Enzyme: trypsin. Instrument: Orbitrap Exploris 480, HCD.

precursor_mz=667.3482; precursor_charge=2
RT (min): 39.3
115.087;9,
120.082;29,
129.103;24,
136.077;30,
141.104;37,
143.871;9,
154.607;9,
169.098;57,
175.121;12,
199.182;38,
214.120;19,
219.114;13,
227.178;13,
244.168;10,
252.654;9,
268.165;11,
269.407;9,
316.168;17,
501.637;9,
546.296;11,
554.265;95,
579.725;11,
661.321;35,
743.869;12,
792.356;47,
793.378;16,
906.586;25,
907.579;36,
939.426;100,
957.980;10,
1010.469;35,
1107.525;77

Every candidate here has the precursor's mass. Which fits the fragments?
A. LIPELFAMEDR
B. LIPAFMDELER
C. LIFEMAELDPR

Choose B, LIPAFMDELER.

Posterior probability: 0.99
Ion assignments: imm(F) 120.082, int. PA-28 141.104, int. PA 169.098, y1 175.121, a2 199.182, int. AF 219.114, b2 227.178, int. PAF 316.168, y4 546.296, y9^2+ 554.265, y5 661.321, y6 792.356, y7 939.426, y8 1010.469, y9 1107.525